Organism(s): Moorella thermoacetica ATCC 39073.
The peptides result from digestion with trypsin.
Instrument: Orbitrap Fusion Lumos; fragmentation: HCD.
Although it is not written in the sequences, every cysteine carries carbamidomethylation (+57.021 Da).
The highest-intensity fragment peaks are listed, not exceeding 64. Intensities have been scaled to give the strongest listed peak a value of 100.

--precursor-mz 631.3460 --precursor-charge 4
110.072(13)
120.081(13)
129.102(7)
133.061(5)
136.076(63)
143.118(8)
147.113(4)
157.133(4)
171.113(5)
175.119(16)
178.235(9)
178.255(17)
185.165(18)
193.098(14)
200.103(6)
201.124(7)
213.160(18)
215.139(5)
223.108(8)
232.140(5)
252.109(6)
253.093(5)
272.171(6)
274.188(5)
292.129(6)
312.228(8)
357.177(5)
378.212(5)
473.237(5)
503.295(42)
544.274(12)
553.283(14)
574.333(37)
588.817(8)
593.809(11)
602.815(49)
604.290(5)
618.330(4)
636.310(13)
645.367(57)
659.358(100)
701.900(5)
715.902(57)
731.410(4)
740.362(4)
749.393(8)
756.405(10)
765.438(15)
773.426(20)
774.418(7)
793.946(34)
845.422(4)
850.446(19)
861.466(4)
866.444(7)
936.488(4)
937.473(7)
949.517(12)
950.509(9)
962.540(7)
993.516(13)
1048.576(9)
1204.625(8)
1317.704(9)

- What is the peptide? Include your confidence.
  {"HNLWRPEATVLLVGYQAAGTLGR": 0.99}

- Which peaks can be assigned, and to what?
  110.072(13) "imm H"
120.081(13) "none"
129.102(7) "none"
133.061(5) "none"
136.076(63) "imm Y"
143.118(8) "internal LG-28"
147.113(4) "none"
157.133(4) "none"
171.113(5) "internal LG"
175.119(16) "y1"
178.235(9) "none"
178.255(17) "none"
185.165(18) "internal VL-28"
193.098(14) "none"
200.103(6) "internal QA"
201.124(7) "internal TV"
213.160(18) "internal VL"
215.139(5) "internal TL"
223.108(8) "none"
232.140(5) "y2"
252.109(6) "b2"
253.093(5) "none"
272.171(6) "none"
274.188(5) "none"
292.129(6) "internal YQ"
312.228(8) "none"
357.177(5) "none"
378.212(5) "y8-18^2"
473.237(5) "none"
503.295(42) "y5"
544.274(12) "b9-18^2"
553.283(14) "b9^2"
574.333(37) "y6"
588.817(8) "none"
593.809(11) "b10-18^2"
602.815(49) "b10^2"
604.290(5) "none"
618.330(4) "none"
636.310(13) "none"
645.367(57) "y7"
659.358(100) "b11^2"
701.900(5) "none"
715.902(57) "b12^2"
731.410(4) "none"
740.362(4) "none"
749.393(8) "none"
756.405(10) "y8-17"
765.438(15) "b13^2"
773.426(20) "y8"
774.418(7) "none"
793.946(34) "b14^2"
845.422(4) "none"
850.446(19) "none"
861.466(4) "none"
866.444(7) "none"
936.488(4) "y9"
937.473(7) "none"
949.517(12) "none"
950.509(9) "none"
962.540(7) "none"
993.516(13) "y10"
1048.576(9) "none"
1204.625(8) "b10"
1317.704(9) "b11"

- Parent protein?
  RNA-metabolising metallo-beta-lactamase (Moth_1187, Q2RJ88), residues 356 to 378; it is shared, with other genes numbering 3.

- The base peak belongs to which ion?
  That peak, m/z 659.358, is b11^2: the first 11 residues (HNLWRPEATVL), charge 2+.

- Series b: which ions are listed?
  b2, b9, b10, b11, b12, b13 and b14.

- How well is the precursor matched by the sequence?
  Against the calculated m/z of 631.3461, the error is -0.2 ppm.